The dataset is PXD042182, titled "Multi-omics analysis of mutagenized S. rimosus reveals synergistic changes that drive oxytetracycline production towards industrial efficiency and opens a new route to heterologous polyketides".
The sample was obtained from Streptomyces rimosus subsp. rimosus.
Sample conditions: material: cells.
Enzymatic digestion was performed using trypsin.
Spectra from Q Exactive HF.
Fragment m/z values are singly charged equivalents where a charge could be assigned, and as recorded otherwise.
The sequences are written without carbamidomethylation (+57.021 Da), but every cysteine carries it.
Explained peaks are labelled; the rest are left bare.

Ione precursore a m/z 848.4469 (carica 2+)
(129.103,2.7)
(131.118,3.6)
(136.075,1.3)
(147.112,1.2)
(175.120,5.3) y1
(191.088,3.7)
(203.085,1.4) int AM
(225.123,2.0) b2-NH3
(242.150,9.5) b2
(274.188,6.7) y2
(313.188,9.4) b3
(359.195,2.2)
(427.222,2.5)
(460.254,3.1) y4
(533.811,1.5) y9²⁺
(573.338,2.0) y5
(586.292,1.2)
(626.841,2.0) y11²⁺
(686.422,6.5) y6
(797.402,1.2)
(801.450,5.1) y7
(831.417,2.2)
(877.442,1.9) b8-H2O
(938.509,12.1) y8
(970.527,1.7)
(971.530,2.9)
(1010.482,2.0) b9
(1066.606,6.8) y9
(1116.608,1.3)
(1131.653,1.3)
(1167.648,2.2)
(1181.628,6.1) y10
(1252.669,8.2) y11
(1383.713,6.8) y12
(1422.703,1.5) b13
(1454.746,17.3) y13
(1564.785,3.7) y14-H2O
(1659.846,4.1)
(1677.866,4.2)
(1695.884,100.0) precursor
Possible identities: {"LQAMADKHDIIGEVR": "99%"}
Modified residues: none; Formula: C72H122N22O23S; Monoisotopic mass: 1694.8774 Da; Mass error: +1.1 ppm; Bond coverage: 12 of 14; Protein: (S)-3-amino-2-methylpropionate transaminase (gabT, A0ABY3YZA6); Species: Streptomyces rimosus; Residues whose order the peaks leave open: L1-Q2, G12-E13